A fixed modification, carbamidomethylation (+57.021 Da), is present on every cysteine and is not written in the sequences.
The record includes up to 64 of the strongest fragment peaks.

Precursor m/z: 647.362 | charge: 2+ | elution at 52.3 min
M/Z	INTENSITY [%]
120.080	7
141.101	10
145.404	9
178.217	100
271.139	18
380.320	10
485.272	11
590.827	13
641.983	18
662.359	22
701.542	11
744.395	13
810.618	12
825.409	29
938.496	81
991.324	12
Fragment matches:
938.496 y8
825.409 y7
662.359 y6
590.827 y9++
What it could be:
1) IK(gg)LYSESLAR, very likely
Mods: a diglycine remnant of ubiquitin on K2
Theoretical neutral mass: 1292.7088 Da
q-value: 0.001

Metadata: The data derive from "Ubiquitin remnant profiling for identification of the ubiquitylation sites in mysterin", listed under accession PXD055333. Source organism: Homo sapiens. Experimental condition: strain: HEK293T; material: cells; genotype: mysterin RING finger and ATPase mutant (H4014N/K2426A/K2775A) overexpression; extract: K-ε-GG ubiquitin remnant peptide enrichment. For digestion, trypsin was used. Data were collected with HCD fragmentation on Orbitrap Fusion Lumos.